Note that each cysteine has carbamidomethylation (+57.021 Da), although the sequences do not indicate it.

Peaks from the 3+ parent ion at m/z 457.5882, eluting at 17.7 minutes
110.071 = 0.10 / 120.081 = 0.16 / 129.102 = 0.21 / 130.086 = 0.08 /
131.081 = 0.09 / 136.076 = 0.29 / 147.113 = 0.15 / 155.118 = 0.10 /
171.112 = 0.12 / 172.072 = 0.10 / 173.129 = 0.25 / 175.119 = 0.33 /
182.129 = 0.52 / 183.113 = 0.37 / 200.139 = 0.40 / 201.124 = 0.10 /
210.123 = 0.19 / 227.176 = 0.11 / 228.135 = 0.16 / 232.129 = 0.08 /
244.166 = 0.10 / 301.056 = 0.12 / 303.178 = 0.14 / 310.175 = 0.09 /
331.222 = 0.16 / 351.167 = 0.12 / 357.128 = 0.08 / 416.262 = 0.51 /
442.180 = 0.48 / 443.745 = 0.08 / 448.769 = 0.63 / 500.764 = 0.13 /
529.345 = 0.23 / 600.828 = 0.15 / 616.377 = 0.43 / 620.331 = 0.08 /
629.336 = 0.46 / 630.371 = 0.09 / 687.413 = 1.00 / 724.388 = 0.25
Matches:
  LGSLNIVNNDRR	confident
PTMs: none
Molecular formula: C56H99N21O19
Theoretical neutral mass: 1369.7426 Da
Mass error: +0.1 ppm
Matched intensity: 16%
Backbone bonds with an ion: 6 of 11
Source protein: Ricin B lectin domain-containing protein (H312_01328, A0A059F230)
Taxon: Anncaliia algerae
Precursor neutral mass: 1369.743 Da
Annotation: 629.336 (y11++); 175.119 (y1); 331.222 (y2); 600.828 (y10++); 500.764 (y8++); 171.112 (b2); 443.745 (y7++); 620.331 (y11-H2O++)

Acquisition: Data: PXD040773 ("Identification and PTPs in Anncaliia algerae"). Taxon: Anncaliia algerae. Proteins were proteolysed with trypsin. Fragmentation by HCD; spectra measured on Q Exactive HF.